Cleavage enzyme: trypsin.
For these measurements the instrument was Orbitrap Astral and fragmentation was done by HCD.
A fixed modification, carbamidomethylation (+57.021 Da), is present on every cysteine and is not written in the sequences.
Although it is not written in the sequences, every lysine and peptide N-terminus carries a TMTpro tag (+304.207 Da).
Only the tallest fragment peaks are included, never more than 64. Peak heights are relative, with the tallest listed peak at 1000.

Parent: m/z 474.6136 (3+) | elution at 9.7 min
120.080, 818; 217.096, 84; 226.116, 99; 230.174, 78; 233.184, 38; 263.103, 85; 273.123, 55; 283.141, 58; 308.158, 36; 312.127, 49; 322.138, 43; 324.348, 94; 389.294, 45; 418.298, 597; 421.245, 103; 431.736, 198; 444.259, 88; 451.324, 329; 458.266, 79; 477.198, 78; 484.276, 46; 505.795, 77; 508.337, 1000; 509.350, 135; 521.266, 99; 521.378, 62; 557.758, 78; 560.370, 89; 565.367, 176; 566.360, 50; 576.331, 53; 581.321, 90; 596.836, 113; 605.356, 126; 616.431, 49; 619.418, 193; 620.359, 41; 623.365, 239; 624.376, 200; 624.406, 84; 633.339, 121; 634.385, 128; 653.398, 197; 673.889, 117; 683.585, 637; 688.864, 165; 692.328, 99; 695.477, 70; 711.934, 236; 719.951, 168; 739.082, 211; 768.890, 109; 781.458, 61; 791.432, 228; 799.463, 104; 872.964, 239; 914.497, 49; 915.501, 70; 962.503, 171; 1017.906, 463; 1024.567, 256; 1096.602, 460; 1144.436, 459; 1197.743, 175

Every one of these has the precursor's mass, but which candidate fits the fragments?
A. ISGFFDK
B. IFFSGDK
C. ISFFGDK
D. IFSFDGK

D

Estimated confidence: 95%
Fragment matches: y1 (451.324), y2 (508.337), y3 (623.365), b1 (418.298), b2 (565.367), b4 (799.463), b5 (914.497), y3-H2O (605.356), b3-H2O (634.385), b4-H2O (781.458), a3 (624.406), imm(F) (120.080)